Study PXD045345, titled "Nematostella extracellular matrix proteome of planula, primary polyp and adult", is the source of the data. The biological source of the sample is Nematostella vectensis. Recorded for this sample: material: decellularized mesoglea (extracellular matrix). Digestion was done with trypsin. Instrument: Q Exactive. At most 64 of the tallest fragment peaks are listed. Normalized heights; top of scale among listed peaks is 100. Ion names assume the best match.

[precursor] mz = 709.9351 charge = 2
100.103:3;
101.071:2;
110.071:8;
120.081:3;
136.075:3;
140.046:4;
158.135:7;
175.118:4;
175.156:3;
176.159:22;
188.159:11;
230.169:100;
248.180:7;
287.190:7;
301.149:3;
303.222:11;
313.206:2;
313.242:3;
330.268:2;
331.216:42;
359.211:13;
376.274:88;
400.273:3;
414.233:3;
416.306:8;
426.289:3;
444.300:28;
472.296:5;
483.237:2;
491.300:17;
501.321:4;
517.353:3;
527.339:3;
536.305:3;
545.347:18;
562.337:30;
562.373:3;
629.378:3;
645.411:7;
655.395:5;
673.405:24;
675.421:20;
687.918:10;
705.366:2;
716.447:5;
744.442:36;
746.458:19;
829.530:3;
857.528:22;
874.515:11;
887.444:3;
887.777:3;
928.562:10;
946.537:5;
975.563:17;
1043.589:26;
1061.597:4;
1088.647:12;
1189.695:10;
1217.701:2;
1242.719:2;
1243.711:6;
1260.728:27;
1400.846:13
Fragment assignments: 101.071 (Q immonium) | 230.169 (tag ion) | 301.149 (internal TQA) | 303.222 (a1) | 331.216 (b1) | 376.274 (y1) | 414.233 (internal LTQA) | 416.306 (a2) | 426.289 (b2-H2O) | 444.300 (b2) | 491.300 (y2) | 517.353 (a3) | 527.339 (b3-H2O) | 545.347 (b3) | 562.337 (y3) | 645.411 (a4) | 655.395 (b4-H2O) | 673.405 (b4) | 675.421 (y4) | 716.447 (a5) | 744.442 (b5) | 746.458 (y5) | 829.530 (a6) | 857.528 (b6) | 874.515 (y6) | 928.562 (b7) | 975.563 (y7) | 1043.589 (b8) | 1088.647 (y8)
Peptide matches:
#1 [TMT6plex]-TLTQAIADK[TMT6plex] (prob. 99%)
Mods: a TMT 6/10/11-plex tag on the N-terminus and a TMT 6/10/11-plex tag on K9
Explained intensity: 73%
Backbone bonds with an ion: 8 of 8
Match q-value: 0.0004
Species: Nematostella vectensis
Measured neutral mass: 1417.856 Da
Residues the ladder does not order: none